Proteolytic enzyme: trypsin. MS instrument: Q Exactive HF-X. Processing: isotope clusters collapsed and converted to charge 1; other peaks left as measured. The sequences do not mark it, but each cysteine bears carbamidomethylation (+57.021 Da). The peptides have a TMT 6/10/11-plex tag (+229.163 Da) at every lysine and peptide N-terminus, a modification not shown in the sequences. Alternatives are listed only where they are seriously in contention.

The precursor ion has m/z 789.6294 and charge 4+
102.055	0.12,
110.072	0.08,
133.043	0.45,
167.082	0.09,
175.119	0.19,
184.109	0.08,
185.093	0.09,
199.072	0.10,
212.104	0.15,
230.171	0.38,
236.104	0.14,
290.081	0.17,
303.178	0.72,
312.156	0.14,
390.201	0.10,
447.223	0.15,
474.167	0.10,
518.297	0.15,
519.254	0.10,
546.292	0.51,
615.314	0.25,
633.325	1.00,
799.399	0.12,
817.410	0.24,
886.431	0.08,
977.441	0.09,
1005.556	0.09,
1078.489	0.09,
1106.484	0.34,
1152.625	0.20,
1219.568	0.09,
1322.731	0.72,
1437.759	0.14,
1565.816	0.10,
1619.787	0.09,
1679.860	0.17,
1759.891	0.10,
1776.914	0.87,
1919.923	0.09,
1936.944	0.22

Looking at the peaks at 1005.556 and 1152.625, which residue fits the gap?
Gap: 147.069 | Match: phenylalanine (F) | Residue mass: 147.068

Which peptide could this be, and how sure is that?
CGVSPSCELCPNQDGIFKETDAGR, 0.99

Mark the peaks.
102.055: immonium E; 133.043: immonium C(cam); 167.082: internal SP-H2O; 175.119: y1; 184.109: internal PN-CO; 185.093: internal SP; 212.104: internal PN; 230.171: intact tag; 290.081: internal CE; 303.178: y3; 390.201: b1; 447.223: b2; 474.167: internal PSCE; 518.297: a3; 519.254: y5; 546.292: b3; 615.314: b4-H2O; 633.325: b4; 799.399: b6-H2O; 817.410: b6; 977.441: b7; 1005.556: y7; 1078.489: a8; 1106.484: b8; 1152.625: y8; 1219.568: b9; 1322.731: y10; 1437.759: y11; 1565.816: y12; 1679.860: y13; 1759.891: y14-NH3; 1776.914: y14; 1919.923: y15-NH3; 1936.944: y15

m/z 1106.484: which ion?
Peak m/z 1106.484 -> b8: the first 8 residues (CGVSPSCE), charge 1+.

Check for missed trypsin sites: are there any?
1 missed, following K18.

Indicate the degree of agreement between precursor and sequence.
The calculated m/z comes out at 789.6295, for an error of -0.1 ppm.

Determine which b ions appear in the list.
b1, b2, b3, b4, b6, b7, b8 and b9.